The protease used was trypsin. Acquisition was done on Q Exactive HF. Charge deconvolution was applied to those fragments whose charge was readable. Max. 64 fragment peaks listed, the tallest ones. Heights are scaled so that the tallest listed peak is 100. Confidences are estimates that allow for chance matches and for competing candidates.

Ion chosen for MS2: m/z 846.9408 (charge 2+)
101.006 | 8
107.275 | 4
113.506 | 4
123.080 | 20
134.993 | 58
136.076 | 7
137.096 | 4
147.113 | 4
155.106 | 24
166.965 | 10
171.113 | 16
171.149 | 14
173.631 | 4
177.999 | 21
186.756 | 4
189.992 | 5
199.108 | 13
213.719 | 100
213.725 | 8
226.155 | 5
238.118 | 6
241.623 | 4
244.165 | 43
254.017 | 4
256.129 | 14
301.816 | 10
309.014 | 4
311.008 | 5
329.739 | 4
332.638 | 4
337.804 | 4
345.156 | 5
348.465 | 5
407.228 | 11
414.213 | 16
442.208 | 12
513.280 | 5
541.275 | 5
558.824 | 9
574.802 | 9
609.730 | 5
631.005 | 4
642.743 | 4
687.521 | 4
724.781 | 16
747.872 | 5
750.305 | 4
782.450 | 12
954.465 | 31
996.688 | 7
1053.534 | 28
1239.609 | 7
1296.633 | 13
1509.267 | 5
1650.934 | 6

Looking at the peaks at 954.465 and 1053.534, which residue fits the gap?
The gap amounts to 99.069; the matching residue is valine (V) at residue mass 99.068.

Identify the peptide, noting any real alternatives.
1) VVPTGWVNSAQFYPK | 99%

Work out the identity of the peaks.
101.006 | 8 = n/a
107.275 | 4 = n/a
113.506 | 4 = n/a
123.080 | 20 = n/a
134.993 | 58 = n/a
136.076 | 7 = imm. Y
137.096 | 4 = n/a
147.113 | 4 = y1
155.106 | 24 = n/a
166.965 | 10 = n/a
171.113 | 16 = n/a
171.149 | 14 = a2
173.631 | 4 = n/a
177.999 | 21 = n/a
186.756 | 4 = n/a
189.992 | 5 = n/a
199.108 | 13 = n/a
213.719 | 100 = n/a
213.725 | 8 = n/a
226.155 | 5 = y2-18
238.118 | 6 = int. PTG-18
241.623 | 4 = n/a
244.165 | 43 = y2
254.017 | 4 = n/a
256.129 | 14 = int. PTG
301.816 | 10 = n/a
309.014 | 4 = n/a
311.008 | 5 = n/a
329.739 | 4 = n/a
332.638 | 4 = n/a
337.804 | 4 = n/a
345.156 | 5 = int. TGW
348.465 | 5 = n/a
407.228 | 11 = y3
414.213 | 16 = n/a
442.208 | 12 = int. PTGW
513.280 | 5 = n/a
541.275 | 5 = int. PTGWV
558.824 | 9 = n/a
574.802 | 9 = n/a
609.730 | 5 = n/a
631.005 | 4 = n/a
642.743 | 4 = n/a
687.521 | 4 = n/a
724.781 | 16 = n/a
747.872 | 5 = y13^2
750.305 | 4 = n/a
782.450 | 12 = n/a
954.465 | 31 = y8
996.688 | 7 = n/a
1053.534 | 28 = y9
1239.609 | 7 = y10
1296.633 | 13 = y11
1509.267 | 5 = n/a
1650.934 | 6 = n/a

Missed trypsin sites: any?
None were missed.

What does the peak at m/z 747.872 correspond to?
Peak m/z 747.872 -> y13^2: the last 13 residues (PTGWVNSAQFYPK), charge 2+.

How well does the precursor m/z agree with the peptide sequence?
The error is -0.1 ppm relative to the theoretical m/z of 846.9408.

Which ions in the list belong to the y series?
y1, y2, y3, y8, y9, y10, y11 and y13.